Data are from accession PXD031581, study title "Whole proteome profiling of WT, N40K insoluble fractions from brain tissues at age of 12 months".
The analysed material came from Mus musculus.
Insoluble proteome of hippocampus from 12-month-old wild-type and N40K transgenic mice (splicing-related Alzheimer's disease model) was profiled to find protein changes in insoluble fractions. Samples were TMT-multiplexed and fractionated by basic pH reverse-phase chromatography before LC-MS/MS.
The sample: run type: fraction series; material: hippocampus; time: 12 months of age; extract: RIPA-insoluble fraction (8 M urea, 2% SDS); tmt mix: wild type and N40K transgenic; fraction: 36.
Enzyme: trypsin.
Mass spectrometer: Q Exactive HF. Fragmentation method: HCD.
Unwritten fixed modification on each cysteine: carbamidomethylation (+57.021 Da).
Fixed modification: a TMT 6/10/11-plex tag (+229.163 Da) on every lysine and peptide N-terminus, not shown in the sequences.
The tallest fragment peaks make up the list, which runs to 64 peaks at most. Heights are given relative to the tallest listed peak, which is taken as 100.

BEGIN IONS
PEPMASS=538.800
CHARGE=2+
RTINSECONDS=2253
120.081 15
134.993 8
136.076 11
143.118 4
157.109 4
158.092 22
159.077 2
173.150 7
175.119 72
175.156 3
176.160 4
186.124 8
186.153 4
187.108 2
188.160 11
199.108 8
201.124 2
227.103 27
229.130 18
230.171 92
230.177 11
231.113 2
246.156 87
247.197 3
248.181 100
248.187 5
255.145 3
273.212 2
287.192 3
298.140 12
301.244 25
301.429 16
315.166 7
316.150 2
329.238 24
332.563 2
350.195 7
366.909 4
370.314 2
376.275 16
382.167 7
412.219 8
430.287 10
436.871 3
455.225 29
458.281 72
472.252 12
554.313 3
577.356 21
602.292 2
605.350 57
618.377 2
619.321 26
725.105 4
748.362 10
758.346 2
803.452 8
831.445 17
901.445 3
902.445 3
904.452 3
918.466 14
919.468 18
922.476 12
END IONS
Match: VEFPEAR (confidence 0.99)
Formula: C46[13C]4H78N11[15N]O14
Share of listed intensity explained: 67%
Backbone bonds with an ion: 5 of 6
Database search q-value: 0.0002
Observed mass: 1075.585 Da
Ions assigned: y1 = 175.12, y2 = 246.16, y4 = 472.25, y5 = 619.32, y6 = 748.36, b1 = 329.24, b2 = 458.28, b3 = 605.35, b5 = 831.45, y1-H2O = 157.11, y1-NH3 = 158.09, y2-NH3 = 229.13, y4-NH3 = 455.23, y5-NH3 = 602.29, a1 = 301.24, a2 = 430.29, a3 = 577.36, a5 = 803.45, PE-CO internal = 199.11, PE internal = 227.10, PEA internal = 298.14, imm(F) = 120.08, intact tag = 230.17